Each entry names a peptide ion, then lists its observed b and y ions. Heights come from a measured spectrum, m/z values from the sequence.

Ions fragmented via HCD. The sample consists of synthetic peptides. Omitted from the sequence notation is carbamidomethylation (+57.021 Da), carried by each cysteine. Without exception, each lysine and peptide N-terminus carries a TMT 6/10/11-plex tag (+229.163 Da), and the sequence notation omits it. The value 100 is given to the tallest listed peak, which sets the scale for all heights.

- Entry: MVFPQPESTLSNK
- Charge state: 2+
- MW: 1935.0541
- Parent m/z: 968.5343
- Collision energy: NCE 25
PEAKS
picco 361.2107 int. 23 b1
picco 376.2757 int. 20 y1
picco 460.2791 int. 47 b2
picco 490.3187 int. 6 y2
picco 552.8085 int. 3 y8²⁺
picco 577.3507 int. 11 y3
picco 607.3475 int. 100 b3
picco 665.3642 int. 12 y10²⁺
picco 690.4348 int. 5 y4
picco 738.8984 int. 14 y11²⁺
picco 788.4326 int. 2 y12²⁺
picco 791.4824 int. 4 y5
picco 832.4589 int. 32 b5
picco 878.5145 int. 10 y6
picco 1007.5571 int. 2 y7
picco 1058.5542 int. 8 b7
picco 1104.6099 int. 44 y8
picco 1145.5863 int. 2 b8
picco 1232.6685 int. 7 y9
picco 1246.6339 int. 2 b9
picco 1329.7212 int. 87 y10
picco 1359.7180 int. 5 b10
picco 1446.7500 int. 3 b11
picco 1476.7896 int. 28 y11
picco 1560.7930 int. 8 b12
picco 1575.8580 int. 11 y12
END

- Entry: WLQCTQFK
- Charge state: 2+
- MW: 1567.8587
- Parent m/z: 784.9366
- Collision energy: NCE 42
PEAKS
picco 376.2757 int. 48 y1
picco 416.2495 int. 100 b1
picco 523.3442 int. 38 y2
picco 529.3336 int. 43 b2
picco 651.4027 int. 14 y3
picco 657.3922 int. 26 b3
picco 752.4504 int. 14 y4
picco 817.4228 int. 12 b4
picco 912.4811 int. 12 y5
picco 918.4705 int. 6 b5
picco 1040.5397 int. 6 y6
picco 1046.5291 int. 5 b6
picco 1153.6237 int. 6 y7
picco 1193.5975 int. 1 b7
END

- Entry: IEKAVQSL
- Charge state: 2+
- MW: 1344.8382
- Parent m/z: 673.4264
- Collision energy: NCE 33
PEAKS
picco 132.1019 int. 3 y1
picco 219.1339 int. 3 y2
picco 343.2543 int. 14 b1
picco 347.1925 int. 4 y3
picco 450.7996 int. 24 b4²⁺
picco 472.2969 int. 10 b2
picco 500.3338 int. 63 b5²⁺
picco 564.3631 int. 100 b6²⁺
picco 607.8791 int. 45 b7²⁺
picco 829.5547 int. 1 b3
picco 874.5559 int. 5 y6
picco 900.5919 int. 4 b4
picco 999.6603 int. 5 b5
picco 1003.5985 int. 7 y7
END

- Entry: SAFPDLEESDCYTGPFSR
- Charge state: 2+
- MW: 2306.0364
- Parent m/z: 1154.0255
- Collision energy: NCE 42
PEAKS
picco 175.1190 int. 20 y1
picco 262.1510 int. 6 y2
picco 317.2022 int. 87 b1
picco 388.2393 int. 100 b2
picco 506.2722 int. 9 y4
picco 535.3077 int. 42 b3
picco 563.2936 int. 15 y5
picco 664.3413 int. 7 y6
picco 747.3875 int. 29 b5
picco 827.4046 int. 4 y7
picco 860.4716 int. 4 b6
picco 987.4353 int. 28 y8
picco 989.5141 int. 5 b7
picco 1102.4623 int. 2 y9
picco 1118.5568 int. 2 b8
picco 1189.4943 int. 4 y10
picco 1318.5369 int. 2 y11
picco 1320.6157 int. 3 b10
picco 1447.5795 int. 2 y12
picco 1560.6635 int. 3 y13
picco 1772.7432 int. 2 y15
END

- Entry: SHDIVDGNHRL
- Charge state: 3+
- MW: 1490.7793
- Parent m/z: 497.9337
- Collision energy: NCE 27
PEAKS
picco 227.6342 int. 10 b2²⁺
picco 285.1477 int. 100 b3²⁺
picco 288.2030 int. 2 y2
picco 298.6668 int. 17 y5²⁺
picco 341.6897 int. 95 b4²⁺
picco 356.1803 int. 15 y6²⁺
picco 391.2239 int. 22 b5²⁺
picco 405.7145 int. 15 y7²⁺
picco 425.2619 int. 7 y3
picco 448.7374 int. 22 b6²⁺
picco 454.2611 int. 10 b2
picco 462.2565 int. 10 y8²⁺
picco 477.2481 int. 5 b7²⁺
picco 519.7700 int. 5 y9²⁺
picco 539.3049 int. 5 y4
picco 569.2881 int. 59 b3
picco 596.3263 int. 29 y5
picco 682.3721 int. 20 b4
picco 711.3533 int. 80 y6
picco 781.4406 int. 5 b5
picco 810.4217 int. 46 y7
picco 896.4675 int. 5 b6
picco 923.5057 int. 5 y8
END

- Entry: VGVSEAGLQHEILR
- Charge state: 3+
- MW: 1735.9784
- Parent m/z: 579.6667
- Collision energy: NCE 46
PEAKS
picco 175.1190 int. 98 y1
picco 288.2030 int. 22 y2
picco 329.2386 int. 62 b1
picco 334.1979 int. 16 y5²⁺
picco 386.2601 int. 81 b2
picco 401.2871 int. 42 y3
picco 485.3285 int. 82 b3
picco 530.3297 int. 59 y4
picco 572.3605 int. 64 b4
picco 667.3886 int. 55 y5
picco 701.4031 int. 100 b5
picco 772.4402 int. 42 b6
picco 795.4471 int. 20 y6
picco 829.4617 int. 73 b7
picco 908.5312 int. 5 y7
picco 942.5458 int. 9 b8
picco 965.5527 int. 9 y8
picco 1036.5898 int. 6 y9
picco 1070.6044 int. 4 b9
picco 1252.6644 int. 3 y11
END

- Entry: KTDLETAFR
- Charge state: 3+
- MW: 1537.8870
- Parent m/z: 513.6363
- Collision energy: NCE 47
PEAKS
picco 175.1190 int. 63 y1
picco 294.2177 int. 4 b1²⁺
picco 322.1874 int. 7 y2
picco 344.7415 int. 3 b2²⁺
picco 393.2245 int. 7 y3
picco 402.2550 int. 100 b3²⁺
picco 458.7970 int. 12 b4²⁺
picco 494.2722 int. 18 y4
picco 523.3184 int. 23 b5²⁺
picco 573.8422 int. 4 b6²⁺
picco 587.4281 int. 1 b1
picco 623.3148 int. 4 y5
picco 736.3988 int. 18 y6
picco 803.5027 int. 3 b3
picco 851.4258 int. 2 y7
picco 952.4734 int. 3 y8
picco 1045.6294 int. 1 b5
END

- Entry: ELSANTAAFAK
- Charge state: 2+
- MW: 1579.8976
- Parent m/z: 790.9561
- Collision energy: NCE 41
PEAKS
picco 359.2128 int. 100 b1
picco 376.2757 int. 44 y1
picco 447.3128 int. 32 y2
picco 472.2969 int. 42 b2
picco 559.3289 int. 44 b3
picco 594.3813 int. 29 y3
picco 630.3660 int. 26 b4
picco 665.4184 int. 18 y4
picco 736.4555 int. 14 y5
picco 744.4089 int. 38 b5
picco 837.5032 int. 7 y6
picco 845.4566 int. 27 b6
picco 916.4937 int. 26 b7
picco 951.5461 int. 7 y7
picco 987.5308 int. 21 b8
picco 1022.5832 int. 2 y8
picco 1109.6152 int. 5 y9
picco 1134.5992 int. 4 b9
picco 1205.6364 int. 2 b10
picco 1222.6993 int. 3 y10
END